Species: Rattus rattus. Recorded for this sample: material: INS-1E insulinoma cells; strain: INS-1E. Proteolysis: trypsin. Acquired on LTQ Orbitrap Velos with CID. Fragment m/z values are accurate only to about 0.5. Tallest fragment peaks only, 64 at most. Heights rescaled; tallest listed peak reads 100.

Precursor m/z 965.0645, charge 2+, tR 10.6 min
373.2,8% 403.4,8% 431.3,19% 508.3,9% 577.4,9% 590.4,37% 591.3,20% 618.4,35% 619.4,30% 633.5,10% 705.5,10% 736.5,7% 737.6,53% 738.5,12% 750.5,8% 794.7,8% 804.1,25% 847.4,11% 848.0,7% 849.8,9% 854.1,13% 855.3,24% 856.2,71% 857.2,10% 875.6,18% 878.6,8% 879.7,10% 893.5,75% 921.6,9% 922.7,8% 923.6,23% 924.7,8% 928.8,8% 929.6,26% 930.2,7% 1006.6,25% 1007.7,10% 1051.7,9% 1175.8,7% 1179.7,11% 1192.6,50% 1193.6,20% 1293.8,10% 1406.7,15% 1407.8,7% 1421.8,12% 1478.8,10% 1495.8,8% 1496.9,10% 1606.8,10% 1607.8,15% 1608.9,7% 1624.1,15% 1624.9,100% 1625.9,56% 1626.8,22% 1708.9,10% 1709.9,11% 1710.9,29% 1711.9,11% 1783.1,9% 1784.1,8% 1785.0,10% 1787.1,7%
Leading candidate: [iTRAQ8plex]-K[iTRAQ8plex]GEGAQNQGK[iTRAQ8plex]
Confidence in the match: 0.99
Alternative assignments: none found
Modifications: an iTRAQ 8-plex tag on the N-terminus, an iTRAQ 8-plex tag on K1 and an iTRAQ 8-plex tag on K10
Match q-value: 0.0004
Source protein: Ribosome-binding protein 1 (Rrbp1, F1M853)
Explained peaks:
508.3 → y2
750.5 → y4
878.6 → y5
1006.6 → y7
1192.6 → y9
737.6 → b1
794.7 → b2
923.6 → b3
1051.7 → b5
1179.7 → b6
590.4 → b6^2
1293.8 → b7
1421.8 → b8
1478.8 → b9
618.4 → y3-H2O
1175.8 → y9-NH3
738.5 → b1 13C
924.7 → b3 13C
1007.7 → y7 13C
1193.6 → y9 13C